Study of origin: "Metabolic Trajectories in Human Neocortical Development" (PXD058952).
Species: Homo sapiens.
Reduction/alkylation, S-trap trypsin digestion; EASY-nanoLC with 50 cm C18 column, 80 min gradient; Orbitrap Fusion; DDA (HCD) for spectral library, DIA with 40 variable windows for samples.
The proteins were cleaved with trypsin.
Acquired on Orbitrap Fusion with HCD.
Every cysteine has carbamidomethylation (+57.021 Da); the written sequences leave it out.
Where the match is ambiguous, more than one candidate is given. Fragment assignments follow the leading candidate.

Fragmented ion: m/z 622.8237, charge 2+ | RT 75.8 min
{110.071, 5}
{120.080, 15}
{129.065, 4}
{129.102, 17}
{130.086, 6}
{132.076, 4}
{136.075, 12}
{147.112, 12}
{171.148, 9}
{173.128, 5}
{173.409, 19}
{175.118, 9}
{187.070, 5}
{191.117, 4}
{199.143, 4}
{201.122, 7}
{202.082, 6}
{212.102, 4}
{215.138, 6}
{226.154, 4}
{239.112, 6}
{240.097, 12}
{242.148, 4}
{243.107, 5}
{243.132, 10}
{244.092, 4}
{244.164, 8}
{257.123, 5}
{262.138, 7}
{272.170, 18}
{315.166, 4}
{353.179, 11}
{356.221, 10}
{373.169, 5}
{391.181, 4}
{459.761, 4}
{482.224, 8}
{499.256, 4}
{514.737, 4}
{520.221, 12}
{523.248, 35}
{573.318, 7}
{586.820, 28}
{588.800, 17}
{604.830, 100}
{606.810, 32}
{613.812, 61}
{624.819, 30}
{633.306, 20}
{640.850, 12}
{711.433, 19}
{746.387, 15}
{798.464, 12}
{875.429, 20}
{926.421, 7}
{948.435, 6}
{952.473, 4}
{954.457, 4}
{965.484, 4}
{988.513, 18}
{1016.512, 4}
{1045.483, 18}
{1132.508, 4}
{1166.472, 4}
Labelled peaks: y1 (147.112), y2 (262.138), y3 (391.181), y4 (520.221), y5 (633.306), y6 (746.387), y7 (875.429), y8 (988.513), b2 (257.123), y1-H2O (129.102), y1-NH3 (130.086), y3-H2O (373.169), b2-H2O (239.112), b2-NH3 (240.097), b3-NH3 (353.179), b4-NH3 (482.224), b8-H2O (965.484), precursor-H2O^2 (613.812)
Candidates:
1) QQLELLEEDK (confidence 0.99)
Mods: none
Calculated monoisotopic mass: 1243.6296 Da
Matched intensity: 31%
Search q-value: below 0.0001
Protein match: Shootin-1 (SHTN1, A0MZ66)
Observed mass: 1243.633 Da
Order not fixed by the main ion series: none